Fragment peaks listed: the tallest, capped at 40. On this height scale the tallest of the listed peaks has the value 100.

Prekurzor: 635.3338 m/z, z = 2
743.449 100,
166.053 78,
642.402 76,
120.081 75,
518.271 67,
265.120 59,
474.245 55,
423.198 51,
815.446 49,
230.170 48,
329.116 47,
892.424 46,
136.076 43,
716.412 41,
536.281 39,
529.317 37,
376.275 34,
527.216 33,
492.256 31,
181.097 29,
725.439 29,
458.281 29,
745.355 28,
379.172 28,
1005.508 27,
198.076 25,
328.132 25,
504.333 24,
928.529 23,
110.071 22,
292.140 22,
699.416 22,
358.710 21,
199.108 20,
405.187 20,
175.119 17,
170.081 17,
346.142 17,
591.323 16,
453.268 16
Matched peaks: y2 at 329.116 | y4 at 527.216 | b2 at 458.281 | b3 at 529.317 | b4 at 642.402 | b5 at 743.449 | y2-CH4SO at 265.120 | b5-H2O at 725.439 | int(PTM[Oxidation]-H2O) at 328.132 | int(PTM[Oxidation]) at 346.142 | Y immonium at 136.076 | cleaved tag at 230.170
Proposed sequence: [TMT6plex]-IDALTPTM[Oxidation]Y
Estimated confidence: 99%
Next best: -
Mods: a TMT 6/10/11-plex tag on the N-terminus and oxidation on M8
Chemical formula: C54[13C]4H93N10[15N]O18S
Monoisotopic mass: 1268.6525 Da
Error: +0.4 ppm
Share of listed intensity explained: 36%
Cleavages seen: 5 of 8
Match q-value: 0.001
Protein: 5-methyltetrahydropteroyltriglutamate--homocysteine methyltransferase (metE, A0ABX6NJU3)
Position in protein: 402-410
Taxon: Oceanidesulfovibrio marinus

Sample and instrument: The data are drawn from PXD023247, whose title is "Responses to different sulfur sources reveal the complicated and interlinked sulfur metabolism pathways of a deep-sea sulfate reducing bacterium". The specimen is from Oceanidesulfovibrio marinus. Experimental condition: run type: fraction series; strain: CS1; material: cells. Cleavage enzyme: trypsin. Mass spectrometer Q Exactive Plus, fragmentation HCD.